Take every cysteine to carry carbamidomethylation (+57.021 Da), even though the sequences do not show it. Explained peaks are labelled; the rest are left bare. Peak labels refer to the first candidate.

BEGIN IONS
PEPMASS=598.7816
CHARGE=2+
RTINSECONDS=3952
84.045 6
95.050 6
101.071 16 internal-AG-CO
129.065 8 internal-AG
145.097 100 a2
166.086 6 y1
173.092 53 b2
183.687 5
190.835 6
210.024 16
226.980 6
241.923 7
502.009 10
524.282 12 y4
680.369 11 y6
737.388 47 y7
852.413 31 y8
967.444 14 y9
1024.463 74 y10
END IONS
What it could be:
* TAGDDGGVRTTF (confidence 99%)
Chemical formula: C49H77N15O20
Theoretical neutral mass: 1195.5469 Da
Precursor mass error: +1.4 ppm
Bonds covered: 7 of 11
Observed mass: 1195.549 Da

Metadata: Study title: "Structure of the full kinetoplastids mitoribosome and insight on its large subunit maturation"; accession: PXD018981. The study's record names Leishmania tarentolae and Trypanosoma cruzi cruzi. Enzyme used for proteolysis: trypsin. The instrument in this experiment was Q Exactive.